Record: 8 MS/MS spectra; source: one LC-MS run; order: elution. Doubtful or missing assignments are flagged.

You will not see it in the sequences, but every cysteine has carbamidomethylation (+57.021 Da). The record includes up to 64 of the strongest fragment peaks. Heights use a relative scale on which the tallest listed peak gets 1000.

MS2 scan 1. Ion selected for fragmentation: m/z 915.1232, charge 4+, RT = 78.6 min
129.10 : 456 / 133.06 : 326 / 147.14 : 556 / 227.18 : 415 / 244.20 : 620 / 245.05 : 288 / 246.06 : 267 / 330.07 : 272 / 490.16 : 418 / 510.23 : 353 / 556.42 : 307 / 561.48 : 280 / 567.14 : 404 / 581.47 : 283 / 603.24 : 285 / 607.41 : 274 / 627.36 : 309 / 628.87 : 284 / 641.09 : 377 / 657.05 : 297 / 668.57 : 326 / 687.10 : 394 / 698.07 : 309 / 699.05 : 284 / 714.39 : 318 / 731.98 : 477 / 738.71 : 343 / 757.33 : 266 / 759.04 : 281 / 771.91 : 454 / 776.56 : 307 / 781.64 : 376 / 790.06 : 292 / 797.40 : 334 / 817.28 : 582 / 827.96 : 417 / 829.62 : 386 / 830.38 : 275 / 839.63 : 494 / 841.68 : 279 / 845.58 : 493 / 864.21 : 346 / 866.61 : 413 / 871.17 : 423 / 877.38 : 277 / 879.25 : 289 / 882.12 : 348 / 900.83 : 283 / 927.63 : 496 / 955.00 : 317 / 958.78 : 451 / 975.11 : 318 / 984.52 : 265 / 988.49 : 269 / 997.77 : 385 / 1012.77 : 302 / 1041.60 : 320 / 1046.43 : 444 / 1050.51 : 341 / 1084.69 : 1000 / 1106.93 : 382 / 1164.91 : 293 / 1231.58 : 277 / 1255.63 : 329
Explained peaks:
m/z 147.14: y1
m/z 927.63: y8
m/z 984.52: y9
m/z 1041.60: y10
m/z 827.96: y15++
m/z 581.47: y16+++
m/z 244.20: b2
m/z 958.78: b15++
m/z 129.10: y1-H2O
m/z 657.05: y12++ or y18+++
Suggested sequence: DQY[+79.9663]EQDHEDATM[+15.9949]ENLSLNDRDGGGDNHEEVK with an M+1 precursor - 45% or DQYEQDHEDAT[+79.9663]M[+15.9949]ENLSLNDRDGGGDNHEEVK with an M+1 precursor - 35% or DQYEQDHEDATM[+15.9949]ENLS[+79.9663]LNDRDGGGDNHEEVK with an M+1 precursor - 10%
The peaks do not settle the modification site.

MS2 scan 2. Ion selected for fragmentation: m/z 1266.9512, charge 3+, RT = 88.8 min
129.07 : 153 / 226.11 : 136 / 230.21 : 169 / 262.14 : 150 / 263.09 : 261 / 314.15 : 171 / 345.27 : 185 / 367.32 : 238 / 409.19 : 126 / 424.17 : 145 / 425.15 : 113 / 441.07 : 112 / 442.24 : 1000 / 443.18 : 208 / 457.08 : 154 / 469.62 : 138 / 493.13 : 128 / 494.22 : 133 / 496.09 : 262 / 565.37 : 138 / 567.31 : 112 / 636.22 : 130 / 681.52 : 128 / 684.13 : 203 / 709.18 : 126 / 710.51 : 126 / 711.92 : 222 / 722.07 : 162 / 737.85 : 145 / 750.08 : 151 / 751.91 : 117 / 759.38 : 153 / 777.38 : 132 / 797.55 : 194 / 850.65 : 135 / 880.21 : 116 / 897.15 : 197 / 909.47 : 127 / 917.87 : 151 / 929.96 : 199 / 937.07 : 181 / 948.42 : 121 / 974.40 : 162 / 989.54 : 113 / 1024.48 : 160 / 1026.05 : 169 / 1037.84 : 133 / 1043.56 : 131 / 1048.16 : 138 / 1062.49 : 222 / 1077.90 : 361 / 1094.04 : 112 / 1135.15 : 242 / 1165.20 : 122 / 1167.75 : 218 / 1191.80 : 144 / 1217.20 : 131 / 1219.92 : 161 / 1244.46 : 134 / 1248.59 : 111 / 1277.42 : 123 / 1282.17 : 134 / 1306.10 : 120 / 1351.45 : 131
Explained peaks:
m/z 345.27: y3
m/z 442.24: y4
m/z 797.55: y7
m/z 1043.56: y9
m/z 230.21: b2
m/z 917.87: b17++
m/z 129.07: y1-H2O
m/z 1217.20: y23-H3PO4++
m/z 443.18: y4 13C
Suggested sequence: KTSNSNLNSHLAST[+79.9663]PTTSTNQTTSNSFVLQNPPTK with an M+1 precursor - 15% or KTS[+79.9663]NSNLNSHLASTPTTSTNQTTSNSFVLQNPPTK with an M+1 precursor - 10% or KTSNSNLNSHLASTPTTSTNQTTS[+79.9663]NSFVLQNPPTK with an M+1 precursor - 10% or KTSNS[+79.9663]NLNSHLASTPTTSTNQTTSNSFVLQNPPTK with an M+1 precursor - 5% or anything else - 60%
The peaks do not settle the modification site.

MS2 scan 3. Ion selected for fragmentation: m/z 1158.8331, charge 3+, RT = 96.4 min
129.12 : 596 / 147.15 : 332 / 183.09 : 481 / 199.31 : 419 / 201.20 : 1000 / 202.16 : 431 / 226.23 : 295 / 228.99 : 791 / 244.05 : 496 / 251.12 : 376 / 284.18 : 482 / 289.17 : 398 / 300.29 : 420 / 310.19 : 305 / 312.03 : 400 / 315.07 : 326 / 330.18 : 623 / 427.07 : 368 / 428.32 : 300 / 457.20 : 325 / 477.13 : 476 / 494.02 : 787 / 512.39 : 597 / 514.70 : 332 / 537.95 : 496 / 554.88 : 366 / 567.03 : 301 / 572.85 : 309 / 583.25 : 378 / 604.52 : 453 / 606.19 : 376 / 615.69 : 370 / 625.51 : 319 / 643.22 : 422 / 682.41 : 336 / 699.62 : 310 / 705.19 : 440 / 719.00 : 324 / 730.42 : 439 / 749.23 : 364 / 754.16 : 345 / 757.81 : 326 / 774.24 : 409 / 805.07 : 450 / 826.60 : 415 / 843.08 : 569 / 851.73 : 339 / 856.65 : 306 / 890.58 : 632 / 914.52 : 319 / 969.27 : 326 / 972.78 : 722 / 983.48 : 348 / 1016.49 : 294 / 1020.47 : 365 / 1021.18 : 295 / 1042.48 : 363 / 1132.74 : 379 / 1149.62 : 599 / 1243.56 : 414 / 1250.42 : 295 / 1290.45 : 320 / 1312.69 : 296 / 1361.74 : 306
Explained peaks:
m/z 147.15: y1
m/z 477.13: y4
m/z 606.19: y5
m/z 705.19: y6
m/z 1020.47: y9
m/z 1149.62: y10
m/z 201.20: b2
m/z 330.18: b3
m/z 730.42: b7
m/z 129.12: y1-H2O
m/z 1250.42: y21-H2O++ or y21-NH3++
Suggested sequence: EAEVTAELNKENEDVEVDT[+79.9663]EEDAEVENSEK with an M+1 precursor - 70% or EAEVT[+79.9663]AELNKENEDVEVDTEEDAEVENSEK with an M+1 precursor - 20%
The peaks do not settle the modification site.

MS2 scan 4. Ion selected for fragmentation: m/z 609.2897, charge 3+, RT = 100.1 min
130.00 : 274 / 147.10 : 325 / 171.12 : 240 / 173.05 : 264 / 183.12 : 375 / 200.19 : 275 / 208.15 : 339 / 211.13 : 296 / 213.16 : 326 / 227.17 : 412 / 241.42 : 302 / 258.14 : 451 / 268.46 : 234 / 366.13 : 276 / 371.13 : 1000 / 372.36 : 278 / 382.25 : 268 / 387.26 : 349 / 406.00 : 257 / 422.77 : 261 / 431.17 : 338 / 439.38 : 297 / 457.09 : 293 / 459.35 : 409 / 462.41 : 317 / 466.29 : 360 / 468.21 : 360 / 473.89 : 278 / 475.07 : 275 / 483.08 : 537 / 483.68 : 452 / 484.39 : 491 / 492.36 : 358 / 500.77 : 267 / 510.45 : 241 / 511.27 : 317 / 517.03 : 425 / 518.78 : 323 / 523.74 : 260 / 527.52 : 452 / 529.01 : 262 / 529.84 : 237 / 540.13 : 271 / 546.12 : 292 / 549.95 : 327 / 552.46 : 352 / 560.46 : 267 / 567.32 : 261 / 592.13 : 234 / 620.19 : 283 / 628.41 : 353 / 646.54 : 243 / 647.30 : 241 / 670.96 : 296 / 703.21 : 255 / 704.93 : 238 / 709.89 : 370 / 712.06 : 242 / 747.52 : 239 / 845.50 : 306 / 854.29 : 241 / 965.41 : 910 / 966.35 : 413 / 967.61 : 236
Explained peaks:
m/z 147.10: y1
m/z 646.54: y5
m/z 747.52: y6
m/z 422.77: y7++
m/z 549.95: y9++
m/z 258.14: b2
m/z 371.13: b3
m/z 484.39: b4
m/z 540.13: b10++
m/z 500.77: y9-H3PO4++
m/z 712.06: b13-H2O++
Suggested sequence: CPLLSGVSS[+79.9663]PTNFTHK with an M+1 precursor - 65% or CPLLSGVS[+79.9663]SPTNFTHK with an M+1 precursor - 20% or anything else - 15%
The peaks do not settle the modification site.

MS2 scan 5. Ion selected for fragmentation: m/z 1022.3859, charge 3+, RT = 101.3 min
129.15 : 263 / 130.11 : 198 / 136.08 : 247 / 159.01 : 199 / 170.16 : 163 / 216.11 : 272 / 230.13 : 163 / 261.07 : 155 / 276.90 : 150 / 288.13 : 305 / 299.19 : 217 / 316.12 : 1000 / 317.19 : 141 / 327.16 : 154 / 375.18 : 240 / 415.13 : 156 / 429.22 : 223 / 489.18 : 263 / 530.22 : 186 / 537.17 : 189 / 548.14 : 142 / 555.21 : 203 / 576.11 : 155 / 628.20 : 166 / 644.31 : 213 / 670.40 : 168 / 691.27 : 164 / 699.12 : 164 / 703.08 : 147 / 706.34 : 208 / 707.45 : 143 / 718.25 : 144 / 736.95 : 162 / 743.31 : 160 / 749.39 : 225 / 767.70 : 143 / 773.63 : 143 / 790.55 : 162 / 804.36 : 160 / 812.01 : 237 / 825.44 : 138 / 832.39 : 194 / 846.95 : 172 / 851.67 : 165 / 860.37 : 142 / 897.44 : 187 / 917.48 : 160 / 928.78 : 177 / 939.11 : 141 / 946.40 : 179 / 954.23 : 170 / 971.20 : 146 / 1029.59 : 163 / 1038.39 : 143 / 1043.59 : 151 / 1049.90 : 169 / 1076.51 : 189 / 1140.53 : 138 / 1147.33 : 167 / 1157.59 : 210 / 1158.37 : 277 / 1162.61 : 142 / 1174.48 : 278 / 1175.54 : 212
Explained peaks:
m/z 261.07: y2
m/z 375.18: y3
m/z 489.18: y4
m/z 832.39: y7
m/z 946.40: y8
m/z 1174.48: y10
m/z 316.12: b2
m/z 429.22: b3
m/z 706.34: b5
m/z 804.36: b6-NH3
m/z 790.55: b13-H3PO4++
m/z 288.13: a2
m/z 136.08: immonium Y
m/z 1175.54: y10 13C
Suggested sequence: WEIYNDS[+79.9663]DDDDDNNVNNNDNNNNNK with an M+1 precursor - 85% or anything else - 15%

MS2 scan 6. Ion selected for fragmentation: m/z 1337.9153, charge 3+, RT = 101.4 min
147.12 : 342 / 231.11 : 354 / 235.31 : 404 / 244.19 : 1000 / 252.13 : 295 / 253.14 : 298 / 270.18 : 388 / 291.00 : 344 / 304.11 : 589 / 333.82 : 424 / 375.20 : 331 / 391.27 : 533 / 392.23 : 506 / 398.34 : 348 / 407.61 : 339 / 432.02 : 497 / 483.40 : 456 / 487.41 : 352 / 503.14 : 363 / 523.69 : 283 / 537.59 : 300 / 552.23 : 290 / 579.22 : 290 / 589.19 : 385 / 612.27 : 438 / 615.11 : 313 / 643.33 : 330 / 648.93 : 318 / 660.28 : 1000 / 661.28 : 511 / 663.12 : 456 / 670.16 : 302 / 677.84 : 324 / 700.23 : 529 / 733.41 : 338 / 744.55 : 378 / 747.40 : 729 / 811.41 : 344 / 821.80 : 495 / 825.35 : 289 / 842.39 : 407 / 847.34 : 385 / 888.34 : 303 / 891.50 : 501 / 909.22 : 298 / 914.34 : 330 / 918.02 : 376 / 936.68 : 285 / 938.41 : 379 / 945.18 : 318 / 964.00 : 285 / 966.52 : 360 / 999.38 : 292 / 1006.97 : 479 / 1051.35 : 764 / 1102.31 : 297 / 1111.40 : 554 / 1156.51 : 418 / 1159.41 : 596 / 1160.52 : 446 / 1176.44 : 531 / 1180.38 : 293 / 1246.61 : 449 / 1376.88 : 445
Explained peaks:
m/z 147.12: y1
m/z 244.19: y2
m/z 391.27: y3
m/z 660.28: y6
m/z 747.40: y7
m/z 891.50: y9
m/z 552.23: y11++
m/z 1246.61: y13
m/z 842.39: b7
m/z 579.22: b10++
m/z 825.35: b7-NH3
m/z 661.28: y6 13C
Suggested sequence: ISFSEYN[+0.9840]SNNNTNNSNGNSSNNNNYSGPNGSSPATFPK - 35% or ISFSEYNSNNNTNNSN[+0.9840]GNSSNNNNYSGPNGSSPATFPK - 15% or anything else - 50%

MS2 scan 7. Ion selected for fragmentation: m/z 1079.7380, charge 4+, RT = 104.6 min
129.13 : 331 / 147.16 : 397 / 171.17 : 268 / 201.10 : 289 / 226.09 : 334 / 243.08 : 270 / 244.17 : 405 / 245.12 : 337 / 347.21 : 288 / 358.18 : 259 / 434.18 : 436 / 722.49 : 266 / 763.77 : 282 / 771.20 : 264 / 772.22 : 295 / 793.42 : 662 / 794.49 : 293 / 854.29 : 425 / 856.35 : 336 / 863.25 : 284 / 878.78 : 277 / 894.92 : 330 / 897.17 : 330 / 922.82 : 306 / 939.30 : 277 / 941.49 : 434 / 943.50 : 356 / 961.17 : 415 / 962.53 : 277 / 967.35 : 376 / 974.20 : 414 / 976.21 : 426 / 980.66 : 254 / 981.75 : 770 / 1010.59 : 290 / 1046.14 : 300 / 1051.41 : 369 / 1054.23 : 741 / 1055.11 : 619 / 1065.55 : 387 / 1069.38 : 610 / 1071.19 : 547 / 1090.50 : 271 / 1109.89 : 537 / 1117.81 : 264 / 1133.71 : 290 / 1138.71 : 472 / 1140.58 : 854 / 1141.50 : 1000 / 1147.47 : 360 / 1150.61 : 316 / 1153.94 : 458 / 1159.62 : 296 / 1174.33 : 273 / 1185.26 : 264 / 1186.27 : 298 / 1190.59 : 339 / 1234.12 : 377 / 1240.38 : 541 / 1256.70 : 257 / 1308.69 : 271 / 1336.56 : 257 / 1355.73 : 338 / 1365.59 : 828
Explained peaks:
m/z 147.16: y1
m/z 347.21: y3
m/z 434.18: y4
m/z 793.42: y7
m/z 1140.58: y10
m/z 1054.23: y19++
m/z 1153.94: b20++
m/z 129.13: y1-H2O
m/z 171.17: b2-H2O
m/z 794.49: y7 13C
Suggested sequence: STNQS[+79.9663]NENDQSSLSQHNEKPGSAQFEHIAEFPFDSTVK with an M+1 precursor - 25% or S[+79.9663]TNQSNENDQSSLSQHNEKPGSAQFEHIAEFPFDSTVK with an M+1 precursor - 25% or ST[+79.9663]NQSNENDQSSLSQHNEKPGSAQFEHIAEFPFDSTVK with an M+1 precursor - 15% or STNQSNENDQS[+79.9663]SLSQHNEKPGSAQFEHIAEFPFDSTVK with an M+1 precursor - 5% or anything else - 30%
The peaks do not settle the modification site.

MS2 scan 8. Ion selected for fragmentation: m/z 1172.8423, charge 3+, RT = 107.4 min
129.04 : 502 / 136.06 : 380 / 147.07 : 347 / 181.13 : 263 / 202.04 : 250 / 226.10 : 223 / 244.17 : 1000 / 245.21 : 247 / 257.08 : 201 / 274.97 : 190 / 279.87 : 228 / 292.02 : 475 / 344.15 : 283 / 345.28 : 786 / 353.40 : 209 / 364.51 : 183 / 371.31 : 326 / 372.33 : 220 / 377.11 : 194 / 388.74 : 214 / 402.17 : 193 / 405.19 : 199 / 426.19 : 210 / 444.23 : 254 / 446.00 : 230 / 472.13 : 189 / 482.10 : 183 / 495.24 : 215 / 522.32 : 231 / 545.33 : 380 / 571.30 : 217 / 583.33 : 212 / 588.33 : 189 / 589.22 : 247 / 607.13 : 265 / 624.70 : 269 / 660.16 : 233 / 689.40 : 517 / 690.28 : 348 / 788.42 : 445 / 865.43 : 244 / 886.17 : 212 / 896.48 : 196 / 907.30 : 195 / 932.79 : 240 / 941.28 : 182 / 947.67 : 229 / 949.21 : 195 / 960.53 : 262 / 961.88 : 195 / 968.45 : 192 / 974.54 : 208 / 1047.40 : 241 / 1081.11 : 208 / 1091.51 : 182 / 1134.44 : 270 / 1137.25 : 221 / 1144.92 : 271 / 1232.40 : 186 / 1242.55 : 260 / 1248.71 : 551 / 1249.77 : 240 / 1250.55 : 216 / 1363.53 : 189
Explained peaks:
m/z 147.07: y1
m/z 244.17: y2
m/z 345.28: y3
m/z 444.23: y4
m/z 545.33: y5
m/z 689.40: y7
m/z 788.42: y8
m/z 1232.40: y11
m/z 1363.53: y24++
m/z 292.02: b2
m/z 405.19: b3
m/z 129.04: y1-H2O
m/z 226.10: y2-H2O
m/z 1248.71: y12-H3PO4
m/z 588.33: b5-H2O
m/z 589.22: b5-NH3
m/z 377.11: a3
m/z 136.06: immonium Y
m/z 1249.77: y12-H3PO4 13C
Suggested sequence: YQLSNANSTM[+15.9949]VENDENDDINS[+79.9663]NYVGSTVTPK with an M+1 precursor - 90%

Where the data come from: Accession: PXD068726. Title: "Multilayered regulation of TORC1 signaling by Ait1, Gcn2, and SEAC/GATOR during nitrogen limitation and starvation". The specimen is from Saccharomyces cerevisiae. Protein digestion was performed with trypsin. Note that the instrument was Orbitrap Fusion Lumos. Low-resolution MS/MS; allow 0.5 m/z on fragment masses.